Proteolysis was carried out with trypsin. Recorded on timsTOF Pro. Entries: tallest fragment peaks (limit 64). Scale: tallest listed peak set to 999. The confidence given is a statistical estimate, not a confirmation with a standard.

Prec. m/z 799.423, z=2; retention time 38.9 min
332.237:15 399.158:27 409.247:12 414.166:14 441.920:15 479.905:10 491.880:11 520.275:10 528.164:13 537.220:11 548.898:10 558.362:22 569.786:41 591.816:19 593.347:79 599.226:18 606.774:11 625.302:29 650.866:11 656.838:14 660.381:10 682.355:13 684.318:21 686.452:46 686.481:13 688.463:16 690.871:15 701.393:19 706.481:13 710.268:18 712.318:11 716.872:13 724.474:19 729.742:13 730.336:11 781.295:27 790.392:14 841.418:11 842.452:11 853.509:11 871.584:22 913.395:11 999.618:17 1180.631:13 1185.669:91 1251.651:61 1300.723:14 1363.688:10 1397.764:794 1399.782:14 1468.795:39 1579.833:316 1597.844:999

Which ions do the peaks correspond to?
558.362 → y5+
686.452 → y6+ +K
999.618 → y9+ +EAL
1185.669 → y11+ +GE
593.347 → y11++
1300.723 → y12+ +D
650.866 → y12++
1397.764 → y13+ +P
1468.795 → y14+ +A
599.226 → b6+
690.871 → y13-NH3++
710.268 → b7-H2O+
781.295 → b8-H2O+
625.302 → b12-H2O++
1363.688 → b13-NH3+
1597.844 → precursor+

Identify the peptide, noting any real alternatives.
  EAPDGEEALKNLLAK | almost certain

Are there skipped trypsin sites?
1 altogether: after K10.

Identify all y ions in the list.
y5, y6, y9, y11, y12, y13 and y14.

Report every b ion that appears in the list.
b6.